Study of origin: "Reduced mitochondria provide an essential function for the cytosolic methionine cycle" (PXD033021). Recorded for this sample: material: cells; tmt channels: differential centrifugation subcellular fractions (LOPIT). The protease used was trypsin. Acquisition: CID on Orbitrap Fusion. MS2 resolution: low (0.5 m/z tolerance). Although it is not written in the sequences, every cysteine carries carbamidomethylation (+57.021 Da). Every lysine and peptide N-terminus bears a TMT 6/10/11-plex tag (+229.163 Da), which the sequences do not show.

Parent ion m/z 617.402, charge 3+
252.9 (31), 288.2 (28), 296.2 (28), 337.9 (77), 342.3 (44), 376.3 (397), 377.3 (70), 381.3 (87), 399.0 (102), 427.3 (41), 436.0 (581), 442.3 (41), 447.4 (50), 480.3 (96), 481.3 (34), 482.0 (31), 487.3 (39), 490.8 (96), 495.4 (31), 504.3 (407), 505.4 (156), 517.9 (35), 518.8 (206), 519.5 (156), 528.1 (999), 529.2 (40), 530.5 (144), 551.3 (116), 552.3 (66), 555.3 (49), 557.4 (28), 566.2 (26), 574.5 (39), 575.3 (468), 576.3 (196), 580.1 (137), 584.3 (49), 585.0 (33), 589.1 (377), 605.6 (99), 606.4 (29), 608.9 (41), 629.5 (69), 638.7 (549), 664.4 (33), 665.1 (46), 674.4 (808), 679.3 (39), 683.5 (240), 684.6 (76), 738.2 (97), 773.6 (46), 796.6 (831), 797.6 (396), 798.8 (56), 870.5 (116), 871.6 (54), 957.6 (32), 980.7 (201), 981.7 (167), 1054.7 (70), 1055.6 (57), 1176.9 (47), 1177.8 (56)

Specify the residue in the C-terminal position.
That is lysine (K).

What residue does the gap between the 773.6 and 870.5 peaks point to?
The difference is 96.9, which corresponds to proline (P), residue mass 97.1.

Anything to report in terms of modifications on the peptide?
Nope.

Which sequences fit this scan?
IVLQLPSPVVAQK, very high

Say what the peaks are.
m/z 252.9: y2^2+
m/z 288.2: y3^2+
m/z 337.9: y4^2+
m/z 376.3: y1
m/z 377.3: y1 iso1
m/z 399.0: b5^2+
m/z 436.0: y6^2+
m/z 442.3: b2
m/z 447.4: b6^2+
m/z 487.3: y2-17
m/z 490.8: b7^2+
m/z 504.3: y2
m/z 505.4: y2 iso1
m/z 518.8: y8-18^2+
m/z 528.1: y8^2+
m/z 530.5: b8-18^2+
m/z 555.3: b3
m/z 557.4: y3-18
m/z 575.3: y3
m/z 576.3: y3 iso1
m/z 580.1: b9-18^2+
m/z 584.3: y9^2+
m/z 589.1: b9^2+
m/z 629.5: b10-18^2+
m/z 638.7: b10^2+
m/z 674.4: y4
m/z 683.5: b4
m/z 684.6: b4 iso1
m/z 738.2: b12^2+
m/z 773.6: y5
m/z 796.6: b5
m/z 797.6: b5 iso1
m/z 870.5: y6
m/z 871.6: y6 iso1
m/z 957.6: y7
m/z 980.7: b7
m/z 1054.7: y8
m/z 1055.6: y8 iso1
m/z 1176.9: b9